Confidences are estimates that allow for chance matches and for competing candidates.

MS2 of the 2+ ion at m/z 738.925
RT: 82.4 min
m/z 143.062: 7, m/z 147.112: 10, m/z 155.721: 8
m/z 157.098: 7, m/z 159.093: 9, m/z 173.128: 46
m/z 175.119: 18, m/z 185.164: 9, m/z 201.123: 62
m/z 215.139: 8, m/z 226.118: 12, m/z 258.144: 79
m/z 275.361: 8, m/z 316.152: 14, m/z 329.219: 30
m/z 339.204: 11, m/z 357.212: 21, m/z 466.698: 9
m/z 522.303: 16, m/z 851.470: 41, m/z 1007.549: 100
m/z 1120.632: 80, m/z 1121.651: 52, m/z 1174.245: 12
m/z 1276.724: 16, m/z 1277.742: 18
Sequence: SLGVIGVISEVTFR, 0.99
Mods: none | Molecular formula: C67H113N17O20 | Theoretical neutral mass: 1475.8348 Da | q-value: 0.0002 | Species: Madurella mycetomatis | Neutral mass: 1475.835 Da | Specificity: one end was not made by the enzyme | Residues the ladder does not order: S1-L2, G6-V7, I8-E10, V11-F13
Fragment matches:
  157.098 internal GV
  173.128 a2
  175.119 y1
  201.123 b2
  258.144 b3
  316.152 internal SEV
  329.219 a4
  339.204 b4-18
  357.212 b4
  522.303 y4
  851.470 y7
  1007.549 y9
  1120.632 y10
  1276.724 y12

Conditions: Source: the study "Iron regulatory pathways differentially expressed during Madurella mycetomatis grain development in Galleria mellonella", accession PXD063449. In terms of species, the sample is from Madurella mycetomatis. Proteolysis was carried out with trypsin. Mass spectrometer Q Exactive, fragmentation HCD.